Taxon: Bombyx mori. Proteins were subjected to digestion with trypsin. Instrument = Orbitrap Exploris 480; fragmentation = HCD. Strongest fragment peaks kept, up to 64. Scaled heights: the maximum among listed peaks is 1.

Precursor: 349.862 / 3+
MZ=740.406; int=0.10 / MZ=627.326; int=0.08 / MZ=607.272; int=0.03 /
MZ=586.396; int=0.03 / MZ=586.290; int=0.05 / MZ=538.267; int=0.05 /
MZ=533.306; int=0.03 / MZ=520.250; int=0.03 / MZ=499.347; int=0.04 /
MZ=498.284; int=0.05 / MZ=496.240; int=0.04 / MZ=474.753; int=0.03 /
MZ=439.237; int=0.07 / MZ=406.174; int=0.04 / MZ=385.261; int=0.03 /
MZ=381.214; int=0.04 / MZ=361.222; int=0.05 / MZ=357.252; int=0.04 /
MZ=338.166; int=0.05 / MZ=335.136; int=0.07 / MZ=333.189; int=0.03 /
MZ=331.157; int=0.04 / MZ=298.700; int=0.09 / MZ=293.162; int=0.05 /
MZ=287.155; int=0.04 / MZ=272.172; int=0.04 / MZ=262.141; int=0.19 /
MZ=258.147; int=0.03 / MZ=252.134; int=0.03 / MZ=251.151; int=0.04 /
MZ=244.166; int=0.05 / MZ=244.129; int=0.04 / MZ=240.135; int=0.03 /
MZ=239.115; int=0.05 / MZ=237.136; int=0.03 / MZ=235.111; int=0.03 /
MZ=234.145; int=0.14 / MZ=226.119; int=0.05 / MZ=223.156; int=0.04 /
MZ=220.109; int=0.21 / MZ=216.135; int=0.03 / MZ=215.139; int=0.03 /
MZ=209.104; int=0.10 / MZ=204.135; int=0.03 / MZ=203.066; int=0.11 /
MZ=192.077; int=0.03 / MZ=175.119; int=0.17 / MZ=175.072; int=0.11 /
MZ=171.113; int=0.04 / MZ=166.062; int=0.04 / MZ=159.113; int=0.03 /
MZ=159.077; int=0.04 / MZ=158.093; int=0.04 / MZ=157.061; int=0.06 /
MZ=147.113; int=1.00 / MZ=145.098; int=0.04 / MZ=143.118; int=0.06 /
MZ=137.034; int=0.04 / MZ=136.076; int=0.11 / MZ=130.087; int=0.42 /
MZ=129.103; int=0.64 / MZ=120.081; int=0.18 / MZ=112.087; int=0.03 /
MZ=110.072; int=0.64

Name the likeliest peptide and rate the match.
VAHLEHSVR [99%]

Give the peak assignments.
mz,ion
110.072,imm(H)
112.087,imm(R-NH3)
143.118,a2
158.093,y1-NH3
171.113,b2
175.119,y1
293.162,y7+++
361.222,y3
439.237,y7++
474.753,y8++
498.284,y4
627.326,y5
740.406,y6